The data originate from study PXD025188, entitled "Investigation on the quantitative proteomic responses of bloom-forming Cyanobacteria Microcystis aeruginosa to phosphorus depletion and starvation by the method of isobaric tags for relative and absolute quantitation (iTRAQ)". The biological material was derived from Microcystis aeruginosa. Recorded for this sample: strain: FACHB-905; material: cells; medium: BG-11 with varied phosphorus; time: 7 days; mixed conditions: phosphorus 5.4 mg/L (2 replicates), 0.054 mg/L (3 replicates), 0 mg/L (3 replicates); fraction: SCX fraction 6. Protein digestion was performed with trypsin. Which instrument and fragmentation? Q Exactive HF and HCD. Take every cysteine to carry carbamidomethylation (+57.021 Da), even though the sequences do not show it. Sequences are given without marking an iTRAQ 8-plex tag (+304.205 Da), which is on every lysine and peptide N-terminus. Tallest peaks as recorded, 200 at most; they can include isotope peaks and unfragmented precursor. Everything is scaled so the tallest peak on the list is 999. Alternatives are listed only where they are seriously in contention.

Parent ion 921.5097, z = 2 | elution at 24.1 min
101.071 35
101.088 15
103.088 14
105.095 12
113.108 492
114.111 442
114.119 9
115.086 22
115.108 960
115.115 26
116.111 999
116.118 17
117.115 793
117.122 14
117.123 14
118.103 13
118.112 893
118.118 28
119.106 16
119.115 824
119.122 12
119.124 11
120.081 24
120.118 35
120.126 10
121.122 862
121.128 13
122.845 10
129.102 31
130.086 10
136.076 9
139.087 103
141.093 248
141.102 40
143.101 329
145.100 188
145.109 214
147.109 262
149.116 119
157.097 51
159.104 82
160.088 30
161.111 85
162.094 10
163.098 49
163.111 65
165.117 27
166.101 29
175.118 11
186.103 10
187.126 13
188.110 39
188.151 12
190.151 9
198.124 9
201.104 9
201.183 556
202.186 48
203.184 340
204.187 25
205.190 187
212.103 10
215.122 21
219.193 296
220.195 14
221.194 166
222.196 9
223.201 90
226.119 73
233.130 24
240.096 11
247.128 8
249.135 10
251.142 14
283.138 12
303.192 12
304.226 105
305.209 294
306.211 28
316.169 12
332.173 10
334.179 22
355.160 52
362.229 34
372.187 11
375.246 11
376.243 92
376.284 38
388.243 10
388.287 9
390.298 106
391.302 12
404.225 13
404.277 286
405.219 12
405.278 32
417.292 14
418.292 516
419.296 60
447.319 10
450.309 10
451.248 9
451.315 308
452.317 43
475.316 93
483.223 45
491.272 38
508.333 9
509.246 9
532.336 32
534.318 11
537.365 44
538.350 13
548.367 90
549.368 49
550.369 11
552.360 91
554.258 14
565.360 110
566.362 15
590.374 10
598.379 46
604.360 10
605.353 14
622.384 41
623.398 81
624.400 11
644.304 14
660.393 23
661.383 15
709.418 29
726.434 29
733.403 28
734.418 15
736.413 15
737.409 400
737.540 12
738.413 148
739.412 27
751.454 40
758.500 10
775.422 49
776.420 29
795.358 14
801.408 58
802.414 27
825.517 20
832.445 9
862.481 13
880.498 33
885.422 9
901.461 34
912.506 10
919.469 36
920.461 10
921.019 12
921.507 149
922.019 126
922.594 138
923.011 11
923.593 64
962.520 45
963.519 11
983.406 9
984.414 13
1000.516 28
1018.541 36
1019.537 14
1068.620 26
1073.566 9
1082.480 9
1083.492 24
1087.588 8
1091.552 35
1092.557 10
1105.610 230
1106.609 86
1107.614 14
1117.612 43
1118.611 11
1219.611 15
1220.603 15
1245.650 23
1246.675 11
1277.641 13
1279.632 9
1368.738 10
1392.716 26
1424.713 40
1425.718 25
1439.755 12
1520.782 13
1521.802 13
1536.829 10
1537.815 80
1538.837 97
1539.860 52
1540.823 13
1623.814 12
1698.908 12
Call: IFGDPQEQATK
Assignment confidence: confident, 99%
Chemical formula: C68[13C]14H132N20[15N]2O25 | Theoretical neutral mass: 1841.0144 Da | Share of listed intensity explained: 59% | Bond coverage: 9 of 10 | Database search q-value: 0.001 | Protein match: Phosphate transport ATP-binding protein (pstB, B0JWH7) | Order not fixed by the main ion series: P5-Q6
Peak assignments:
m/z 101.071: immonium Q
m/z 113.108: reporter ion
m/z 114.111: reporter ion
m/z 114.119: reporter ion
m/z 115.108: reporter ion
m/z 115.115: reporter ion
m/z 116.111: reporter ion
m/z 116.118: reporter ion
m/z 117.115: reporter ion
m/z 117.122: reporter ion
m/z 118.103: reporter ion
m/z 118.112: reporter ion
m/z 118.118: reporter ion
m/z 119.106: reporter ion
m/z 119.115: reporter ion
m/z 119.122: reporter ion
m/z 120.118: reporter ion
m/z 121.122: reporter ion
m/z 305.209: tag ion
m/z 306.211: tag ion M+1
m/z 355.160: internal PQE
m/z 390.298: a1
m/z 391.302: a1 M+1
m/z 418.292: b1
m/z 419.296: b1 M+1
m/z 451.315: y1
m/z 452.317: y1 M+1
m/z 537.365: a2
m/z 552.360: y2
m/z 565.360: b2
m/z 566.362: b2 M+1
m/z 604.360: b3-H2O
m/z 622.384: b3
m/z 623.398: y3
m/z 624.400: y3 M+1
m/z 734.418: y4-NH3
m/z 737.409: b4
m/z 738.413: b4 M+1
m/z 739.412: b4 M+2
m/z 751.454: y4
m/z 862.481: y5-H2O
m/z 880.498: y5
m/z 912.506: precursor-H2O++
m/z 921.507: precursor++
m/z 962.520: b6
m/z 963.519: b6 M+1
m/z 1073.566: b7-H2O
m/z 1087.588: y7-H2O
m/z 1091.552: b7
m/z 1092.557: b7 M+1
m/z 1105.610: y7
m/z 1106.609: y7 M+1
m/z 1107.614: y7 M+2
m/z 1219.611: b8
m/z 1277.641: y9
m/z 1424.713: y10
m/z 1425.718: y10 M+1